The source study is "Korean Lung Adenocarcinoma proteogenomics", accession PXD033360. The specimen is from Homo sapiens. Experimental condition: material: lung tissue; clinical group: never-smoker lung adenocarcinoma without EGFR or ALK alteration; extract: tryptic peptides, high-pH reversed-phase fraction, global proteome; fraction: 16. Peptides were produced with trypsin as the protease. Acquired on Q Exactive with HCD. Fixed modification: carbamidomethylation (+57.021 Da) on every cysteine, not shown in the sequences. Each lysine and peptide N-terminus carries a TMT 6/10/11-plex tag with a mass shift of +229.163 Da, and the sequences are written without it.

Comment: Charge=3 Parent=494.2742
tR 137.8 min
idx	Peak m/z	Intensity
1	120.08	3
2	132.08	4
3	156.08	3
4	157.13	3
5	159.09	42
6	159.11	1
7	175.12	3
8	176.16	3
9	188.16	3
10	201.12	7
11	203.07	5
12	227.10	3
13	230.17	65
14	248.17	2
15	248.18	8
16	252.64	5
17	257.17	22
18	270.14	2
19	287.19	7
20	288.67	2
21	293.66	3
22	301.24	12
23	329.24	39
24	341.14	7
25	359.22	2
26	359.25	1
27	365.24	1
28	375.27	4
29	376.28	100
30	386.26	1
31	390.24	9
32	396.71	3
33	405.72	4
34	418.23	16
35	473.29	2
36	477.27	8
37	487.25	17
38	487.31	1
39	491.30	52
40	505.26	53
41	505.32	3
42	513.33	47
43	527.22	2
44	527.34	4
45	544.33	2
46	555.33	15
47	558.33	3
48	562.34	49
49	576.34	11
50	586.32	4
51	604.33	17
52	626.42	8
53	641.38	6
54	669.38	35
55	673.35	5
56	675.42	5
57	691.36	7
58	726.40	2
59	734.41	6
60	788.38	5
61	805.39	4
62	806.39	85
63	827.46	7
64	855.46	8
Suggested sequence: GMSVSDLADK
Probability: 99%
Mods: only the fixed ones
Theoretical neutral mass: 1479.8009 Da
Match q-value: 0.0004
Precursor neutral mass: 1479.801 Da
Stretches of unproven order: none
Assignments: y1 = 376.28, b6 = 806.39, cleaved tag = 230.17, b3 = 505.26, y2 = 491.30, y3 = 562.34, b4 = 604.33, b3-H2O = 487.25, b2 = 418.23, a4 = 576.34, a2 = 390.24, a3 = 477.27, b5 = 691.36, b1 = 287.19, b5-H2O = 673.35, b6-H2O = 788.38, y4 = 675.42, internal-SD = 203.07, b4-H2O = 586.32, y2-H2O = 473.29, y3-H2O = 544.33, y1-NH3 = 359.25